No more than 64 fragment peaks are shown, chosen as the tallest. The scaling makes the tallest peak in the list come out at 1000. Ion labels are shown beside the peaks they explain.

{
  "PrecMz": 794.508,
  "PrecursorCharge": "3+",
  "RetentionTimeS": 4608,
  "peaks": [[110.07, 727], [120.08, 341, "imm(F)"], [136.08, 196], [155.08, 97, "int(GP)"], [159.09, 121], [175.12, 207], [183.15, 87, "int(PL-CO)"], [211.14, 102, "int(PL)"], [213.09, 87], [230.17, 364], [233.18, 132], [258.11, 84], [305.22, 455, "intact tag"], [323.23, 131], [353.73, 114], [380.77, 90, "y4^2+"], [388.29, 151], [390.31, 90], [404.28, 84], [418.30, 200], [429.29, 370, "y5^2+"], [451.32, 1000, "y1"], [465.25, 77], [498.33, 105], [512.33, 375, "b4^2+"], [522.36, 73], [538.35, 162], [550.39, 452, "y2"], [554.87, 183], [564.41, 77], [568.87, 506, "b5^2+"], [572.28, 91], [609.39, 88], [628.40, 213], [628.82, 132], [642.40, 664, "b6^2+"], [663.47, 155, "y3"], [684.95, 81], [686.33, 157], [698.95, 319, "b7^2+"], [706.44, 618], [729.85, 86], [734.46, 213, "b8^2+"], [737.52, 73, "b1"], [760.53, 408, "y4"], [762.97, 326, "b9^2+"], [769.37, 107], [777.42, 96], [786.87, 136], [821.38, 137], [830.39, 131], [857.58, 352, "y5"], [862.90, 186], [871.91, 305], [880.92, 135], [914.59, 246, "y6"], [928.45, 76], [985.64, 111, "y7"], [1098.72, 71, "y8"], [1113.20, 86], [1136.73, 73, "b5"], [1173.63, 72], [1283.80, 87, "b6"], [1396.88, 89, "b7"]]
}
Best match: [TMTpro]-K[TMTpro]QGTIFLAGPPLVK[TMTpro] [very high]
PTMs: a TMTpro tag on the N-terminus, a TMTpro tag on K1 and a TMTpro tag on K14 | Intensity explained: 53% | Bonds covered: 11 of 13 | Organism: Homo sapiens | Measured neutral mass: 2380.502 Da

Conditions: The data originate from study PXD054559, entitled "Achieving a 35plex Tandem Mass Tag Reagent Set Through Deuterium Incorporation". The biological material was derived from Homo sapiens. Recorded for this sample: material: cells. enzyme=trypsin. Tandem mass spectra were obtained by HCD.